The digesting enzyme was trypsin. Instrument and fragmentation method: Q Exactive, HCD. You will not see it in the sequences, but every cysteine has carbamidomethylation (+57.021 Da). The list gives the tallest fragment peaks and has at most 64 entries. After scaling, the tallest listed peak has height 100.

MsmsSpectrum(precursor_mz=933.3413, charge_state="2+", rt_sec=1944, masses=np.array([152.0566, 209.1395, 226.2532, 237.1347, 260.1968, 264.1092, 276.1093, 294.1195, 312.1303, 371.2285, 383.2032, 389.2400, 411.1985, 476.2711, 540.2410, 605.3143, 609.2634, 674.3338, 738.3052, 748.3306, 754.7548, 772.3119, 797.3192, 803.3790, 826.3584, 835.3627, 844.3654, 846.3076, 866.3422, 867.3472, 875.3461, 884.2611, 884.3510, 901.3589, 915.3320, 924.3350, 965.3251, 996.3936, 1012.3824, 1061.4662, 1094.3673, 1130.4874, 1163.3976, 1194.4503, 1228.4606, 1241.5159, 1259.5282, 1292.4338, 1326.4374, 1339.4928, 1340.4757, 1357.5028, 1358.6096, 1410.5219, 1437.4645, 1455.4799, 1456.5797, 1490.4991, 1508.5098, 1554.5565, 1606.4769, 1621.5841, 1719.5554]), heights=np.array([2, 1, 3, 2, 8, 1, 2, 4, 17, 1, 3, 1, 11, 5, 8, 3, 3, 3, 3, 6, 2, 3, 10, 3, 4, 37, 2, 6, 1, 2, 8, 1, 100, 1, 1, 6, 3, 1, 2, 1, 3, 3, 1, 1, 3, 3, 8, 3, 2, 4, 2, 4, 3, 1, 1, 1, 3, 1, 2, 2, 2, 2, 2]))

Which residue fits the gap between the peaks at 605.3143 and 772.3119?
Taking the difference yields 166.9976, in agreement with serine (S) with phosphorylation, residue mass 166.9984.

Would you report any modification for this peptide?
Yes. What should be reported: phosphorylation on S6 and phosphorylation on S10.

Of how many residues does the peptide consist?
Its length is 15 residues.

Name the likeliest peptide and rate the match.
{"SSHVES[Phospho]EEES[Phospho]ESELK": 0.99}

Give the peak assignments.
p-H3PO4²⁺ at 884.35; b3 at 312.13; b4 at 411.20; y13-H3PO4²⁺ at 797.32; y2 at 260.20; b5 at 540.24; p-H2O²⁺ at 924.34; y13²⁺ at 846.31; y4 at 476.27; y11-H3PO4 at 1357.50; b3-H2O at 294.12; y10-H3PO4 at 1228.46; y12-H3PO4 at 1456.58; y7-H3PO4 at 803.38; b6-H3PO4 at 609.26; b9 at 1094.37; b8 at 965.33; b11-H3PO4 at 1292.43; y6 at 772.31; a4 at 383.20; b7-H3PO4 at 738.31; y6-H3PO4 at 674.33; y5 at 605.31; y10 at 1326.44; int(HV) at 237.13; b13-H3PO4 at 1508.51; b13-H3PO4²⁺ at 754.75; b14-H3PO4 at 1621.58; y8-H2O at 1012.38; b8-H3PO4 at 867.35; b14 at 1719.56; y12 at 1554.56; b13 at 1606.48; b10-H3PO4 at 1163.40; y11 at 1455.48; b9-H3PO4 at 996.39; y11-H2O at 1437.46; y7 at 901.36; y3 at 389.24; y9-H3PO4 at 1061.47; int(HV-CO) at 209.14; y3-H2O at 371.23

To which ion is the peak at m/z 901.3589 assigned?
The ion at m/z 901.3589 is y7, corresponding to the last 7 residues (ESESELK), charge 1+.